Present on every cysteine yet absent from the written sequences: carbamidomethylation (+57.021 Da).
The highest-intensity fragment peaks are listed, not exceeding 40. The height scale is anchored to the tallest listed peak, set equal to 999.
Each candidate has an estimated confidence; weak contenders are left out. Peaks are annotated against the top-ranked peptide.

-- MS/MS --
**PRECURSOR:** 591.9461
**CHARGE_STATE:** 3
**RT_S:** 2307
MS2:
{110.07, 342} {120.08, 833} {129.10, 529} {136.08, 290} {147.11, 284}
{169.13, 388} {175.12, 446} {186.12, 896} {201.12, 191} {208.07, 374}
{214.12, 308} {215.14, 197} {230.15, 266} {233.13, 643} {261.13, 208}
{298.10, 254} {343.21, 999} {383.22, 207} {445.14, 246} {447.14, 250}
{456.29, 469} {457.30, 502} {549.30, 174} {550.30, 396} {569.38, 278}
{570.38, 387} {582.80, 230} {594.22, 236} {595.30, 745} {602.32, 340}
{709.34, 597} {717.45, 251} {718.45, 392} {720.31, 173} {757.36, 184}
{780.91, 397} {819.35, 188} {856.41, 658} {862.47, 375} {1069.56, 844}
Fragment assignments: y1 +R = 175.12 | y3 +HA = 383.22 | y5 +PD = 595.30 | y6 +N = 709.34 | y7 +F = 856.41 | y13++ = 757.36 | b2 +M[+15.9949]L = 261.13 | b7 = 819.35 | a2 = 233.13 | immonium H = 110.07 | immonium F = 120.08
Candidate: M[+15.9949]LSLENDVFNPDHAR
Estimated probability: 99%
Theoretical neutral mass: 1772.8152 Da
Mass error: +0.7 ppm
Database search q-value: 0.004
Observed mass: 1772.816 Da
Order taken from the database: M1-L2, S3-D7, P11-D12, H13-A14

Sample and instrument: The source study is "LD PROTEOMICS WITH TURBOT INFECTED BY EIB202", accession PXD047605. Material from Scophthalmus maximus was analysed. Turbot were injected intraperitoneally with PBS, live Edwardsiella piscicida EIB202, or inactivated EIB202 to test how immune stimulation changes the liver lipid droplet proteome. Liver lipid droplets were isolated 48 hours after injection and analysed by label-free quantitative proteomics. Recorded for this sample: material: liver lipid droplets; time: 48 hours post-injection; treatment: PBS injection (control). Digestion enzyme: trypsin. Note that the data were acquired on Q Exactive HF with HCD fragmentation.